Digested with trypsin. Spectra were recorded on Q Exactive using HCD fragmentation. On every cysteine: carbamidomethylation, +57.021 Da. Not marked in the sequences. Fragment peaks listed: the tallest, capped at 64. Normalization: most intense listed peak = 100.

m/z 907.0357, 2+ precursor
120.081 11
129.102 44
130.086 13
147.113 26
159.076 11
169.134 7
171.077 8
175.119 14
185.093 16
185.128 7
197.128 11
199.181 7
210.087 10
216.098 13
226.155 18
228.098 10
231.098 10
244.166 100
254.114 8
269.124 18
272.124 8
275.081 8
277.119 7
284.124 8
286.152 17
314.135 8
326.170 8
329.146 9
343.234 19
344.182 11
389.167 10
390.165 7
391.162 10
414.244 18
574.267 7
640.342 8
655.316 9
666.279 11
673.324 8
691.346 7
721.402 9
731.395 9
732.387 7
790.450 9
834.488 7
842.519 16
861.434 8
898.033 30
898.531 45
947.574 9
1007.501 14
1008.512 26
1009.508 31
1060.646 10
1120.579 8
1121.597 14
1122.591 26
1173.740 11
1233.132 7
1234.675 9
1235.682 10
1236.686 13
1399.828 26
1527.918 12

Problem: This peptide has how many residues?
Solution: 16 residues in total.

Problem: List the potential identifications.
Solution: ERKPEILLIGATFIGR 99%

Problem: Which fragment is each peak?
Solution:
- 120.081: imm. F
- 175.119: y_1+
- 269.124: b_2-NH3+
- 286.152: b_2+
- 414.244: b_3+
- 640.342: b_5+
- 721.402: y_7+
- 834.488: y_8+
- 842.519: y_15++
- 898.033: precursor-H2O++
- 898.531: precursor-NH3++
- 947.574: y_9+
- 1060.646: y_10+
- 1173.740: y_11+
- 1399.828: y_13+
- 1527.918: y_14+

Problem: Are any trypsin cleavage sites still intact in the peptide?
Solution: Cleavage was missed after R2, for a total of 1.

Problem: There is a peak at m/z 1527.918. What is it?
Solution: The identity of the m/z 1527.918 peak is y_14+: the last 14 residues (KPEILLIGATFIGR), charge 1+.